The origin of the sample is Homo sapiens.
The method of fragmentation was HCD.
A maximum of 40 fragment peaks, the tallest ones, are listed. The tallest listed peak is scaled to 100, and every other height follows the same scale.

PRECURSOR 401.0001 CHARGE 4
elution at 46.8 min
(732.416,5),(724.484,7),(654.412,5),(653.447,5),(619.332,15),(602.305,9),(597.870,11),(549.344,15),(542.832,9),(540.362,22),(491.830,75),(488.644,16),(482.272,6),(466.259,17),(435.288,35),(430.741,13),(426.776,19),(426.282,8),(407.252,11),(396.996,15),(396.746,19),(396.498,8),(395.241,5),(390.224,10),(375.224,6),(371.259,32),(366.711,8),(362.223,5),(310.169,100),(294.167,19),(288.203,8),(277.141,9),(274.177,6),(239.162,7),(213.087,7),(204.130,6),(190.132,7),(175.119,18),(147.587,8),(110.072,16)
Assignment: HRLPDLQAILRRI, firm
Molecular formula: C71H125N25O17
Explained intensity: 89%
Organism: Homo sapiens
Neutral mass: 1599.971 Da
Marked peaks:
(732.416,5) <b6>,(724.484,7) <y6-NH3>,(654.412,5) <y11 2+>,(653.447,5) <y5-NH3>,(619.332,15) <b5>,(602.305,9) <b5-NH3>,(597.870,11) <y10 2+>,(549.344,15) <y9 2+>,(542.832,9) <n/a>,(540.362,22) <y4-NH3>,(491.830,75) <y8 2+>,(488.644,16) <y12 3+>,(482.272,6) <int RLPD>,(466.259,17) <b8 2+>,(435.288,35) <y7 2+>,(430.741,13) <b7 2+>,(426.776,19) <y7-NH3 2+>,(426.282,8) <n/a>,(407.252,11) <b3>,(396.996,15) <parent-NH3 4+ isotope>,(396.746,19) <parent-NH3 4+>,(396.498,8) <parent-H2O 4+>,(395.241,5) <n/a>,(390.224,10) <b3-NH3>,(375.224,6) <n/a>,(371.259,32) <y6 2+>,(366.711,8) <b6 2+>,(362.223,5) <n/a>,(310.169,100) <b5 2+>,(294.167,19) <b2>,(288.203,8) <y2>,(277.141,9) <b2-NH3>,(274.177,6) <n/a>,(239.162,7) <n/a>,(213.087,7) <int PD>,(204.130,6) <b3 2+>,(190.132,7) <n/a>,(175.119,18) <n/a>,(147.587,8) <b2 2+>,(110.072,16) <immonium H>